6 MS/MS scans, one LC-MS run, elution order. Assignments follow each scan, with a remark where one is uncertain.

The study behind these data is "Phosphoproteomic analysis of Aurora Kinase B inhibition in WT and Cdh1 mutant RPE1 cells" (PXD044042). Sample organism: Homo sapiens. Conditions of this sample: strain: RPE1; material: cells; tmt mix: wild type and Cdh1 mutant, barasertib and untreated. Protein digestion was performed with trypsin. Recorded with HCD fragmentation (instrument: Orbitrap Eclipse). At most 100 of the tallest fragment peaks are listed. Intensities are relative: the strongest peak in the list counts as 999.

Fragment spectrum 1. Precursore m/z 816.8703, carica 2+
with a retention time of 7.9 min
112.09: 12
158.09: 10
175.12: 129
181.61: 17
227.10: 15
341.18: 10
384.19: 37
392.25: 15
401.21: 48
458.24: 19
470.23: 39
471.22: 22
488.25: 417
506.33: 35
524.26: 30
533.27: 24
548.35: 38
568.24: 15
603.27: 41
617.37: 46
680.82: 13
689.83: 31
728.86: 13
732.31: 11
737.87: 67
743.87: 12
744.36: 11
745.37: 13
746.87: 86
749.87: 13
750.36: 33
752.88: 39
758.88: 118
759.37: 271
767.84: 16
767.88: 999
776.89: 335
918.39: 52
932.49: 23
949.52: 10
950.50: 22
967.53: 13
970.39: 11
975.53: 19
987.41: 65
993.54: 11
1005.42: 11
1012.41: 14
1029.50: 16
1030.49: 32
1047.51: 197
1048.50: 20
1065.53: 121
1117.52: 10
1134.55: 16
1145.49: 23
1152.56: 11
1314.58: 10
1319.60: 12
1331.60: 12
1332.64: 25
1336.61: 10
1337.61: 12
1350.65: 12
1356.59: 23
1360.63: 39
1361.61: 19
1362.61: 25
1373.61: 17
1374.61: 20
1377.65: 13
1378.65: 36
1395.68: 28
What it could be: {"(+304.21)-SRS(+79.97)WEDSPER": 0.98}
Mods: a TMTpro tag on the N-terminus and phosphorylation on S3
Formula: C59[13C]7H103N18[15N]2O26P
Theoretical neutral mass: 1631.7266 Da
Precursor error: -0.3 ppm
Cleavages seen: 8 of 9
What each peak is: immonium R-NH3 = 112.09 | y1-NH3 = 158.09 | y1 = 175.12 | int(PE) = 227.10 | y3-NH3 = 384.19 | b1 = 392.25 | y3 = 401.21 | y4-H2O = 470.23 | y4-NH3 = 471.22 | y4 = 488.25 | b6-H3PO4^2+ = 524.26 | b2 = 548.35 | y5 = 603.27 | b3-H3PO4 = 617.37 | b9-H3PO4^2+ = 680.82 | y6 = 732.31 | precursor-H3PO4^2+ = 767.88 | y7 = 918.39 | b5-H3PO4 = 932.49 | y8-H3PO4 = 987.41 | b6-H3PO4 = 1047.51 | b7-H3PO4 = 1134.55 | b6 = 1145.49 | b9-H3PO4 = 1360.63

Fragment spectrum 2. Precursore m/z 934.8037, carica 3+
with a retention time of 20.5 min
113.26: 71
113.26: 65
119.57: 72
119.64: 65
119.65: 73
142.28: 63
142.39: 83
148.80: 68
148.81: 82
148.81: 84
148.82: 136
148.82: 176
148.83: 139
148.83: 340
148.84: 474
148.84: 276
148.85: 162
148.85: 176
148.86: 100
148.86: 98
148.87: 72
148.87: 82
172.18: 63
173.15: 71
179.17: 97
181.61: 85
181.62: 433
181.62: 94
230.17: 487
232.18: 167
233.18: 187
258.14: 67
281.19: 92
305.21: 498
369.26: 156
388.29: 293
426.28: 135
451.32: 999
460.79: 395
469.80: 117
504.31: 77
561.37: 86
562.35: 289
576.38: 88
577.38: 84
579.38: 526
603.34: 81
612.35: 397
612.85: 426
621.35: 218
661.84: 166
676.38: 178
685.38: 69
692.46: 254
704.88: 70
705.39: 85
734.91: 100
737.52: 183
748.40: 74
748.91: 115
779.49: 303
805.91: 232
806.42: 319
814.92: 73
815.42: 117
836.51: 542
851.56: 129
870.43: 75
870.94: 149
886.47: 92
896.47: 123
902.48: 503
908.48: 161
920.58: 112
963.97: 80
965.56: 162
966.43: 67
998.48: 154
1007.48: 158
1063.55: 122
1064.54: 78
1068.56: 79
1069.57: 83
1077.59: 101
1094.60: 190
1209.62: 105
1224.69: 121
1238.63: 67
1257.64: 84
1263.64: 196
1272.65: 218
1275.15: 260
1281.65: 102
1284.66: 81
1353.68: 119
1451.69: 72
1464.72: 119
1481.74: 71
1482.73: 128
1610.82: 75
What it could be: {"(+304.21)-K(+304.21)NS(+79.97)STDQGSDEEGSLQK(+304.21)": 0.70, "(+304.21)-K(+304.21)NSS(+79.97)TDQGSDEEGSLQK(+304.21)": 0.25}
The doubt is over which residue is modified.
What each peak is (top candidate): int(GSL) = 258.14 | intact tag = 305.21 | b1^2+ = 369.26 | b2^2+ = 426.28 | y1 = 451.32 | b3-H3PO4^2+ = 460.79 | b4-H3PO4^2+ = 504.31 | y2-H2O = 561.37 | y2-NH3 = 562.35 | y2 = 579.38 | b6-H3PO4^2+ = 612.35 | b6-H3PO4^2+ isotope = 612.85 | b7-H3PO4^2+ = 676.38 | y3 = 692.46 | b8-H3PO4^2+ = 704.88 | b8-H3PO4^2+ isotope = 705.39 | b1 = 737.52 | b9-H3PO4^2+ = 748.40 | b9-H3PO4^2+ isotope = 748.91 | y4 = 779.49 | b10-H3PO4^2+ = 805.91 | b10-H3PO4^2+ isotope = 806.42 | y5 = 836.51 | b2 = 851.56 | b11-H3PO4^2+ = 870.43 | b11-H3PO4^2+ isotope = 870.94 | b3-H3PO4 = 920.58 | y6 = 965.56 | y7 = 1094.60 | y8 = 1209.62 | y10 = 1353.68 | y11-NH3 = 1464.72 | y11 = 1481.74 | b10-H3PO4 = 1610.82

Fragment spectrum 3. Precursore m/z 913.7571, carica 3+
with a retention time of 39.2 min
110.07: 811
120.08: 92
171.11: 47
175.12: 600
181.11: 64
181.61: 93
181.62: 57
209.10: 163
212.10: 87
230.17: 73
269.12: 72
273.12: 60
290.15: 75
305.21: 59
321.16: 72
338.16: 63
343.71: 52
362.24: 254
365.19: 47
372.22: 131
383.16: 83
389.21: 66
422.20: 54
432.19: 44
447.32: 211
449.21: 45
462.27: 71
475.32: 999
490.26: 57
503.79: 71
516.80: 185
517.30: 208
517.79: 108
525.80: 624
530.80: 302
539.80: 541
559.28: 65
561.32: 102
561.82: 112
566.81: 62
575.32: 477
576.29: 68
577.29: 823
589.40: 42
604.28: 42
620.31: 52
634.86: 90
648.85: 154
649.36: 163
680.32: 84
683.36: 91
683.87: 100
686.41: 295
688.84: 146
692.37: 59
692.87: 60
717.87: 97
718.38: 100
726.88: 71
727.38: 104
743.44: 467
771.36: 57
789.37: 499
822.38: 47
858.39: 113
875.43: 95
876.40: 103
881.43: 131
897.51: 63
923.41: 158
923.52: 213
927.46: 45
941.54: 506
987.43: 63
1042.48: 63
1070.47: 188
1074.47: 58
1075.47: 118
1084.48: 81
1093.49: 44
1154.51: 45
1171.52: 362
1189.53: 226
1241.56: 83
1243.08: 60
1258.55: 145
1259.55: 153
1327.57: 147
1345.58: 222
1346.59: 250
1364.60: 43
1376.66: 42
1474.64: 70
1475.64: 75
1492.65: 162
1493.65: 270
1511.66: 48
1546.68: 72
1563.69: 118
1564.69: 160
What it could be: {"(+304.21)-GLPNGPTHAFSS(+79.97)PSESPDSTVDR": 0.85, "(+304.21)-GLPNGPTHAFSSPSES(+79.97)PDSTVDR": 0.10}
The doubt is over which residue is modified.
Mods: a TMTpro tag on the N-terminus and phosphorylation on S12
Formula: C107[13C]7H177N30[15N]2O44P
Theoretical neutral mass: 2738.2510 Da
Precursor error: -0.5 ppm
Cleavages seen: 17 of 22
What each peak is (top candidate): immonium H = 110.07 | immonium F = 120.08 | y1 = 175.12 | int(HA-CO) = 181.11 | int(HA) = 209.10 | int(PN) = 212.10 | int(PNG) = 269.12 | y2-NH3 = 273.12 | y2 = 290.15 | intact tag = 305.21 | b1 = 362.24 | y3 = 389.21 | a2 = 447.32 | b2 = 475.32 | y4 = 490.26 | b8-H2O^2+ = 530.80 | b8^2+ = 539.80 | y5-H2O = 559.28 | b9-NH3^2+ = 566.81 | b9^2+ = 575.32 | y5 = 577.29 | int(PNGPTH) = 604.28 | b10^2+ = 648.85 | b10^2+ isotope = 649.36 | b11-H2O^2+ = 683.36 | b11-H2O^2+ isotope = 683.87 | b4 = 686.41 | b11^2+ = 692.37 | b11^2+ isotope = 692.87 | b12-H3PO4^2+ = 726.88 | b12-H3PO4^2+ isotope = 727.38 | b5 = 743.44 | y7-H2O = 771.36 | y7 = 789.37 | y8-H2O = 858.39 | y8 = 876.40 | b7-H2O = 923.52 | b7 = 941.54 | y9-H2O = 987.43 | y10-H2O = 1074.47 | y11-H2O = 1171.52 | y11 = 1189.53 | y12-H3PO4 = 1258.55 | y12-H3PO4 isotope = 1259.55 | y13-H3PO4 = 1345.58 | y13-H3PO4 isotope = 1346.59 | y14-H3PO4 = 1492.65 | y14-H3PO4 isotope = 1493.65 | y15-H3PO4 = 1563.69 | y15-H3PO4 isotope = 1564.69

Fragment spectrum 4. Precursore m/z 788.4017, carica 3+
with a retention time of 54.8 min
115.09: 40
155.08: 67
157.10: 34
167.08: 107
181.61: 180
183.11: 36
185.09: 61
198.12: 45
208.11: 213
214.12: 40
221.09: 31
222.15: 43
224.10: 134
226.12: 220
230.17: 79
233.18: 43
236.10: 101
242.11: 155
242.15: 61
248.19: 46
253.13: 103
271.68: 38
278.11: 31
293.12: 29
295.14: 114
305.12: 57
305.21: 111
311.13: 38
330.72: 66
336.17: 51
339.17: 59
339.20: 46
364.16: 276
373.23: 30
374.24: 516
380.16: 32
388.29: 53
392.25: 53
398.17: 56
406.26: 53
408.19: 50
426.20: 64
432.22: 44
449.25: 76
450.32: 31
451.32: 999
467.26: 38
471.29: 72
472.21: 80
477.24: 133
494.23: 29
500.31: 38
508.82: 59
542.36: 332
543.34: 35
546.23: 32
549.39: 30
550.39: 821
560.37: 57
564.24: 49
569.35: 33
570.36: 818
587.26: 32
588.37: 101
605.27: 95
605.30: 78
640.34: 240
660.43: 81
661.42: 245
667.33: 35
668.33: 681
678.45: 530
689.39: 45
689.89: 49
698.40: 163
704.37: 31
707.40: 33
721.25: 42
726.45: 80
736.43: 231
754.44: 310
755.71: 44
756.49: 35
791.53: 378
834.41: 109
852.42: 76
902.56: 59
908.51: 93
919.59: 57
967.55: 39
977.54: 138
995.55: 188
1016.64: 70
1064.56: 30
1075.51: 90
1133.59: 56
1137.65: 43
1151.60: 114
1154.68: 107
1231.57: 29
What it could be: {"(+304.21)-S(+79.97)PVPSPGSSS(+79.97)PQLQVK(+304.21)": 0.95}
Mods: a TMTpro tag on the N-terminus, phosphorylation on S1, phosphorylation on S10 and a TMTpro tag on K16
Formula: C85[13C]14H167N21[15N]4O36P2
Theoretical neutral mass: 2362.1832 Da
Precursor error: +0.0 ppm
Cleavages seen: 9 of 15
What each peak is: int(PG) = 155.08 | int(PS-CO) = 157.10 | int(PS-H2O) = 167.08 | int(PS) = 185.09 | int(PQ-CO) = 198.12 | int(SPG-H2O) = 224.10 | int(PQ) = 226.12 | int(SPG) = 242.11 | int(QL) = 242.15 | intact tag = 305.21 | int(PSPG) = 339.17 | int(PQL) = 339.20 | int(PSPGS) = 426.20 | y1 = 451.32 | int(PQLQ) = 467.26 | b2-H3PO4 = 471.29 | b1 = 472.21 | y6-NH3^2+ = 500.31 | y6^2+ = 508.82 | y7-H3PO4^2+ = 543.34 | y2 = 550.39 | b3-H3PO4 = 570.36 | a3 = 640.34 | y3-H2O = 660.43 | y3-NH3 = 661.42 | b3 = 668.33 | y3 = 678.45 | y11-H3PO4^2+ = 707.40 | b5-H3PO4 = 754.44 | y4 = 791.53 | b5-H2O = 834.41 | b5 = 852.42 | y5-NH3 = 902.56 | b7-H3PO4 = 908.51 | y5 = 919.59 | b8-H3PO4 = 995.55 | y6 = 1016.64 | b8-H2O = 1075.51

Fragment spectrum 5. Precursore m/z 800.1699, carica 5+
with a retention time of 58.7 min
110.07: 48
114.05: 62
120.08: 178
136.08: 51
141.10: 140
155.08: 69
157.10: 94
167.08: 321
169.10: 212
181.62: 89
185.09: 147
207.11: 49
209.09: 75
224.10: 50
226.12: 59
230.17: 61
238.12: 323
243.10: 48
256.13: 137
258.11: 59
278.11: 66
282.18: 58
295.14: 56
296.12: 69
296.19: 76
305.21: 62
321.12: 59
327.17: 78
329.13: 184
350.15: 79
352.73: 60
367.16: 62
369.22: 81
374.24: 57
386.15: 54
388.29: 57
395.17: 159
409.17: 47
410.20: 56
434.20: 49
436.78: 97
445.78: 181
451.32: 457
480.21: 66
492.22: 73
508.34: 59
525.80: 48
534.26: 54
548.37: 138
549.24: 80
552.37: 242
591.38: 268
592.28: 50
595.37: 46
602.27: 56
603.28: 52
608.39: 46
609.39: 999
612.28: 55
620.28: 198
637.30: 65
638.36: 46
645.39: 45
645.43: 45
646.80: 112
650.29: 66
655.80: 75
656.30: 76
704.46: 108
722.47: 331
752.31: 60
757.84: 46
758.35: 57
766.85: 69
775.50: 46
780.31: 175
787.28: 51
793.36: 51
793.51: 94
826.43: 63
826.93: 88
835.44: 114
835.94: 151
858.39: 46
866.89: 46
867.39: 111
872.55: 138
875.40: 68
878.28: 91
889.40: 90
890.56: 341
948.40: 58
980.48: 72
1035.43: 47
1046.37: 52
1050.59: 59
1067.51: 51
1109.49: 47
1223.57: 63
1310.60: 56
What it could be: {"(+42.01)-AEPSAATQSHSISSSSFGAEPSAPGGGGS(+79.97)PGAC(+57.02)PALGTK(+304.21)": 0.60, "(+42.01)-AEPSAATQSHSIS(+79.97)SSSFGAEPSAPGGGGSPGAC(+57.02)PALGTK(+304.21)": 0.05, "(+42.01)-AEPSAATQSHSISS(+79.97)SSFGAEPSAPGGGGSPGAC(+57.02)PALGTK(+304.21)": 0.05, "(+42.01)-AEPSAATQSHSISSSSFGAEPS(+79.97)APGGGGSPGAC(+57.02)PALGTK(+304.21)": 0.05}
The doubt is over which residue is modified.
What each peak is (top candidate): immonium H = 110.07 | b1 = 114.05 | immonium F = 120.08 | int(AP-CO) = 141.10 | int(PG) = 155.08 | int(PS-CO) = 157.10 | int(PS-H2O) = 167.08 | int(AP) = 169.10 | int(PS) = 185.09 | int(APG) = 226.12 | int(PSA-H2O) = 238.12 | b2 = 243.10 | int(PSA) = 256.13 | int(GAE) = 258.11 | int(PAL) = 282.18 | y3-H2O^2+ = 296.19 | intact tag = 305.21 | int(PSAA) = 327.17 | int(AC(+57.02)P) = 329.13 | y4-H2O^2+ = 352.73 | int(PGAC(+57.02)) = 386.15 | b4-H2O = 409.17 | int(PSAPG) = 410.20 | y6-H2O^2+ = 436.78 | y6^2+ = 445.78 | y1 = 451.32 | b5-H2O = 480.21 | y7^2+ = 525.80 | y2 = 552.37 | y3-H2O = 591.38 | b12-NH3^2+ = 603.28 | y3 = 609.39 | y10^2+ = 638.36 | b13-NH3^2+ = 646.80 | y4-H2O = 704.46 | y4 = 722.47 | y5-H2O = 775.50 | y5 = 793.51 | y16-H3PO4^2+ = 835.44 | y16-H3PO4^2+ isotope = 835.94 | y6-H2O = 872.55 | y6 = 890.56 | y7 = 1050.59 | y20-H2O^2+ = 1067.51 | b11 = 1109.49

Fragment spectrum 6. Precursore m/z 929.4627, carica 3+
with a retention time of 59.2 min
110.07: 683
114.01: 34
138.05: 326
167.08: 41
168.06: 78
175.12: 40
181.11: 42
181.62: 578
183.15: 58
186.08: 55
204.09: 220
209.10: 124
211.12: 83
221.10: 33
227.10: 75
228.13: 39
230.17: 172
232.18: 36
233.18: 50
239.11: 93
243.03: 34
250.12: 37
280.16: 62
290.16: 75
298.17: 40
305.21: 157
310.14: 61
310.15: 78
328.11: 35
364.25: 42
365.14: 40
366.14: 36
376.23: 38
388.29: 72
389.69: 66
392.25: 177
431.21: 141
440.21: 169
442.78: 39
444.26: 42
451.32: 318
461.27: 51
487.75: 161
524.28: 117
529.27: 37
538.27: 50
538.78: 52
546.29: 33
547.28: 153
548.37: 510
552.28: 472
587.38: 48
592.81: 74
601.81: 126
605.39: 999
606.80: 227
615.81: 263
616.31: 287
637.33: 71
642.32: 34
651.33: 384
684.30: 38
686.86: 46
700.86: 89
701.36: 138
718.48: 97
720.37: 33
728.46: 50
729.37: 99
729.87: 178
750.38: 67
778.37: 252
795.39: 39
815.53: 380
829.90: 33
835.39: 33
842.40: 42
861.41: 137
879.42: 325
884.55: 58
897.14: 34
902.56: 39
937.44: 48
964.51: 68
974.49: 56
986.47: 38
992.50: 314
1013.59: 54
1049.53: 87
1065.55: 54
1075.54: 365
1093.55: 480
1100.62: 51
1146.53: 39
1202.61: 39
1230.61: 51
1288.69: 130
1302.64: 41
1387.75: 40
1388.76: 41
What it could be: {"(+304.21)-SC(+57.02)PETLTHAVGMSES(+79.97)PIGPK(+304.21)": 0.85, "(+304.21)-SC(+57.02)PETLTHAVGMS(+79.97)ESPIGPK(+304.21)": 0.15}
The doubt is over which residue is modified.
Mods: a TMTpro tag on the N-terminus, carbamidomethylation on C2, phosphorylation on S15 and a TMTpro tag on K20
Formula: C104[13C]14H195N26[15N]4O40PS2
Theoretical neutral mass: 2785.3677 Da
Precursor error: -0.5 ppm
Cleavages seen: 15 of 19
What each peak is (top candidate): immonium H = 110.07 | int(HA-CO) = 181.11 | int(HA) = 209.10 | int(TH-CO) = 211.12 | int(TH-H2O) = 221.10 | int(PE) = 227.10 | int(AVG) = 228.13 | int(TH) = 239.11 | intact tag = 305.21 | int(THA) = 310.15 | a1 = 364.25 | b1 = 392.25 | y6-H3PO4^2+ = 442.78 | y1 = 451.32 | a2 = 524.28 | y7-H2O^2+ = 547.28 | y2 = 548.37 | b2 = 552.28 | y3-H2O = 587.38 | y3 = 605.39 | b8-H2O^2+ = 606.80 | b8^2+ = 615.81 | b8^2+ isotope = 616.31 | b9-H2O^2+ = 642.32 | b9^2+ = 651.33 | b10^2+ = 700.86 | b10^2+ isotope = 701.36 | y4 = 718.48 | b11-H2O^2+ = 720.37 | b11^2+ = 729.37 | a4 = 750.38 | b4 = 778.37 | y5 = 815.53 | b5-H2O = 861.41 | b5 = 879.42 | y6-H3PO4 = 884.55 | b15-H3PO4^2+ = 937.44 | a6 = 964.51 | b6-H2O = 974.49 | b6 = 992.50 | y7-H3PO4 = 1013.59 | a7 = 1065.55 | b7-H2O = 1075.54 | b7 = 1093.55 | y8-H3PO4 = 1100.62 | a8 = 1202.61 | b8 = 1230.61 | y10-H3PO4 = 1288.69 | y11-H3PO4 = 1387.75 | y11-H3PO4 isotope = 1388.76